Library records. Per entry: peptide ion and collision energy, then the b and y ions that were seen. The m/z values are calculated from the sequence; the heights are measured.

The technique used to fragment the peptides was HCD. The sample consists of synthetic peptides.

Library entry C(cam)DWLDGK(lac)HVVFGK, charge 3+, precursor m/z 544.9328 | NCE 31
147.113	51	y1
204.134	100	y2
275.173	1	y5 2+
343.703	32	y6 2+
351.203	91	y3
443.761	8	y7 2+
450.271	42	y4
472.272	61	y8 2+
529.785	89	y9 2+
549.340	41	y5
586.327	76	y10 2+
641.798	1	b10 2+
679.367	32	y11 2+
686.398	57	y6
715.332	1	b11 2+
736.880	11	y12 2+
743.843	1	b12 2+
747.277	5	b6
886.515	3	y7
943.536	20	y8
1058.563	39	y9
1171.647	15	y10

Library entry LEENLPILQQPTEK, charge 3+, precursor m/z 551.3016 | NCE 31
147.113	44	y1
243.134	42	b2
276.155	34	y2
365.690	3	y6 2+
372.177	12	b3
377.203	16	y3
422.232	13	y7 2+
474.256	100	y4
486.219	31	b4
527.301	15	y9 2+
583.843	1	y10 2+
599.304	82	b5
602.314	23	y5
696.356	37	b6
730.373	69	y6
809.440	37	b7
843.457	79	y7
922.524	7	b8
956.541	12	y8
1053.594	4	y9
1178.642	2	b10

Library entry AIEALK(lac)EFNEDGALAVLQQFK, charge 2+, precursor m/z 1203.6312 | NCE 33
147.113	16	y1
185.128	61	b2
294.181	24	y2
314.171	71	b3
385.208	95	b4
422.240	27	y3
498.292	23	b5
550.298	30	y4
663.382	100	y5
698.408	17	b6
762.451	33	y6
827.451	11	b7
833.488	44	y7
946.572	22	y8
1017.609	8	y9
1074.631	36	y10
1189.658	21	y11
1318.700	15	y12
1432.743	27	y13
1579.812	24	y14
1708.854	13	y15
1908.970	10	y16

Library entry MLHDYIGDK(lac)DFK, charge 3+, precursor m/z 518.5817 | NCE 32
147.113	30	y1
205.108	3	y3 2+
245.132	3	b2
249.112	1	b4 2+
294.181	38	y2
305.166	4	y4 2+
330.644	1	b5 2+
382.191	12	b3
391.190	8	y6 2+
409.208	12	y3
497.218	46	b4
609.324	25	y4
655.307	4	y10 2+
660.281	54	b5
711.849	2	y11 2+
724.351	11	y5
773.365	2	b6
781.373	100	y6
830.387	1	b7
894.457	2	y7
945.413	2	b8
1172.547	2	y9

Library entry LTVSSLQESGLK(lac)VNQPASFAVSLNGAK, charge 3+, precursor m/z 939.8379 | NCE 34
147.113	50	y1
215.139	29	b2
218.150	17	y2
275.171	14	y3
314.207	10	b3
389.214	24	y4
502.298	11	y5
589.330	39	y6
688.399	15	y7
729.414	14	b7
759.436	31	y8
858.457	32	b8
906.504	22	y9
945.489	13	b9
956.505	30	b18 2+
993.536	26	y10
1064.573	14	y11
1065.557	16	b20 2+
1161.626	100	y12
1403.728	13	y14

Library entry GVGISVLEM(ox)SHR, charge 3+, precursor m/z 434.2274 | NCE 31
156.593	1	y2 2+
157.097	100	b2
175.119	43	y1
214.119	29	b3
273.626	3	y4 2+
312.178	22	y2
327.203	4	b4
338.148	5	y5 2+
394.690	54	y6 2+
399.210	23	y3
444.224	13	y7 2+
487.740	81	y8 2+
544.282	15	y9 2+
546.245	23	y4
563.782	14	b11 2+
572.793	95	y10 2+
626.387	1	b7
675.288	58	y5
788.372	80	y6
887.440	9	y7
974.472	35	y8

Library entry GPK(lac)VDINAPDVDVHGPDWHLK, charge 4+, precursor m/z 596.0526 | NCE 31
147.113	34	y1
155.081	4	b2
260.197	30	y2
341.692	5	b6 2+
355.198	46	b3
398.714	9	b7 2+
426.722	2	y7 2+
434.232	4	b8 2+
454.266	31	b4
473.233	1	y12 3+
495.251	30	y8 2+
505.584	50	y13 3+
540.272	8	b10 2+
544.785	15	y9 2+
569.293	100	b5
583.335	41	y4
602.299	4	y10 2+
604.972	5	y16 3+
643.315	2	y17 3+
651.833	19	y11 2+
662.318	2	b18 3+
682.377	32	b6
698.362	1	y5
709.347	32	y12 2+
757.873	80	y13 2+
765.383	1	b14 2+
793.392	2	y14 2+
793.894	7	b15 2+
795.415	15	y6
796.420	52	b7
850.413	10	y15 2+
852.436	43	y7
867.457	1	b8
964.510	3	b9
989.495	20	y8
1088.564	12	y9
1203.591	5	y10
1302.659	1	y11
1417.686	2	y12
1514.739	1	y13

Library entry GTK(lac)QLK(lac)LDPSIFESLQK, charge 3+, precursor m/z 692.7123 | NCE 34
147.113	46	y1
159.076	40	b2
244.129	12	b4 2+
275.171	18	y2
359.193	15	b3
475.287	45	y4
487.251	36	b4
524.787	35	y9 2+
600.335	35	b5
604.330	28	y5
751.398	100	y6
800.451	38	b6
864.483	39	y7
913.535	17	b7
951.515	36	y8
1048.567	96	y9
1163.594	19	y10

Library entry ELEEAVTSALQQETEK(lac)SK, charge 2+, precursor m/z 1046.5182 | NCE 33
147.113	47	y1
234.145	27	y2
243.134	54	b2
372.177	38	b3
434.261	69	y3
563.304	27	y4
664.351	37	y5
793.394	34	y6
921.452	20	y7
1049.511	31	y8
1162.595	37	y9
1233.632	34	y10
1320.664	60	y11
1421.712	100	y12
1520.780	25	y13